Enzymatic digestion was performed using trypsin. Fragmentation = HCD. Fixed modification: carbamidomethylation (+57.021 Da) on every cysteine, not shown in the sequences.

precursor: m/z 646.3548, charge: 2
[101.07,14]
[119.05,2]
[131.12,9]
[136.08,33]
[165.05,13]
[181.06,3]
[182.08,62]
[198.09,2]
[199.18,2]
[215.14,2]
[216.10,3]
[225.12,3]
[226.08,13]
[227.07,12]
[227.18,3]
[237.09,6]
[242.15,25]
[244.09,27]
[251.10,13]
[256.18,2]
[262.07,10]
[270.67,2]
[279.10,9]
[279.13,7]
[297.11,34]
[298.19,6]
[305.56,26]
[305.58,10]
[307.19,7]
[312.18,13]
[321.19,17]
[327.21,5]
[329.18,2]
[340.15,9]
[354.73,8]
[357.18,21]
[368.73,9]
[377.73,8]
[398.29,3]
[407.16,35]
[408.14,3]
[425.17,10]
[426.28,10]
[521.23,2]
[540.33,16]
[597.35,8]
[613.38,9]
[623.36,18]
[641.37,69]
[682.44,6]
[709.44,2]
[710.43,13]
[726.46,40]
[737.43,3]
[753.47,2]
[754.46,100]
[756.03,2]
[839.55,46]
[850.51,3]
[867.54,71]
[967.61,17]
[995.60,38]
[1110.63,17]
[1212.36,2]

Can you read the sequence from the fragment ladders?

The precursor ion (m/z 646.3548, charge 2+) has a neutral mass of 1290.695 Da.

We read the y series from the C-terminus, starting from water plus a proton (19.018):
y1 182.08: +163.06 = Y
y2 297.11: +115.03 = D
y3 425.17: +128.06 = Q
From the end of the y ladder to the whole peptide (MH+): 866.53 = an unread stretch

b ions in order from the N-terminus, measured from a proton (1.007):
b2 256.18: +255.17 = a gap (could be R + V, in either order)
b3 327.21: +71.03 = A
b4 426.28: +99.07 = V
b5 540.33: +114.05 = N
b6 641.37: +101.04 = T
b7 754.46: +113.09 = L/I
b8 867.54: +113.08 = L/I
b9 995.60: +128.06 = Q
b10 1110.63: +115.03 = D
Spacing between the final b ion and MH+ minus water: 163.06 = Y

Reading, N- to C-terminus: [gap 255.17]AVNTLLQDY (unresolved stretches are given as masses). L stands for leucine or isoleucine, which have the same mass.

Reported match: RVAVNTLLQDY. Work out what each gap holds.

Gap 255.17 -> RV (255.170)
Total: 1290.693 Da calculated, 1290.695 Da from the precursor.

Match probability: 0.99
Fragment assignments:
immonium Q: 101.07
immonium Y: 136.08
y1: 182.08
int(NT-H2O): 198.09
int(LL-CO): 199.18
int(TL): 215.14
int(NT): 216.10
int(LL): 227.18
int(LQ): 242.15
int(QD): 244.09
b2: 256.18
b5 2+: 270.67
y2-H2O: 279.10
y2: 297.11
b6-H2O 2+: 312.18
b6 2+: 321.19
b3: 327.21
int(NTL): 329.18
int(LQD): 357.18
b7-H2O 2+: 368.73
b7 2+: 377.73
a4: 398.29
y3-H2O: 407.16
y3-NH3: 408.14
y3: 425.17
b4: 426.28
y4-NH3: 521.23
b5: 540.33
a6: 613.38
b6-H2O: 623.36
b6: 641.37
a7: 726.46
b7-NH3: 737.43
b7: 754.46
a8: 839.55
b8-NH3: 850.51
b8: 867.54
a9: 967.61
b9: 995.60
b10: 1110.63